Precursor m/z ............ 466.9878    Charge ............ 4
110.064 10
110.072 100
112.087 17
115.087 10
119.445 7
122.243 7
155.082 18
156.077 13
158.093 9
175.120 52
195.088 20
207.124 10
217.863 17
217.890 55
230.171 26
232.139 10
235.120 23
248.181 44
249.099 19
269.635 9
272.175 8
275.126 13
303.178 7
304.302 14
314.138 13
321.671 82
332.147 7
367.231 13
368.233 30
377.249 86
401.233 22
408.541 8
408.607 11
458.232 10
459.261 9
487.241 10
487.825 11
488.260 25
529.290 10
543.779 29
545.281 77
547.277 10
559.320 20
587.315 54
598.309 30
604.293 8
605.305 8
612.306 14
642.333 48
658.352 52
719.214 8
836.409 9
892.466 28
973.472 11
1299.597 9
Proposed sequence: [TMT6plex]-GGGWAPHHGHPGGQAGR, very strong
Intensity explained: 63%; Backbone bonds with an ion: 12 of 16; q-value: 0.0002; Protein: AT hook, DNA binding motif, containing 1 (Ahdc1, D4A5R3); Location: 769-785; Precursor neutral mass: 1863.922 Da; Order not fixed by the main ion series: G1-G3, P6-H7, G13-Q14
Fragment ions:
- 110.072: immonium H
- 321.671: y7(2+)
- 545.281: y6
- 587.315: b4
- 658.352: b5
- 175.120: y1
- 642.333: y7
- 543.779: b9(2+)
- 892.466: b7
- 230.171: cleaved tag
- 488.260: y5
- 235.120: internal PH
- 401.233: b3
- 195.088: internal HG
- 559.320: a4
- 155.082: internal PG
- 112.087: immonium R-NH3
- 612.306: b10(2+)
- 275.126: internal HH
- 973.472: y10
- 207.124: internal PH-CO
- 487.241: y10(2+)
- 232.139: y2
- 836.409: y9
- 158.093: y1-NH3
- 604.293: y12(2+)
- 408.541: b10(3+)
- 303.178: y3
- 332.147: internal HHG

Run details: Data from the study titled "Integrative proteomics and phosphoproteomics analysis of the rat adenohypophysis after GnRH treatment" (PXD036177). The sample material stems from Rattus norvegicus. The sample: material: adenohypophysis; multiplexed conditions: negative control and GnRH (gonadorelin) treated. Digestion: trypsin. Setup: Q Exactive HF, HCD.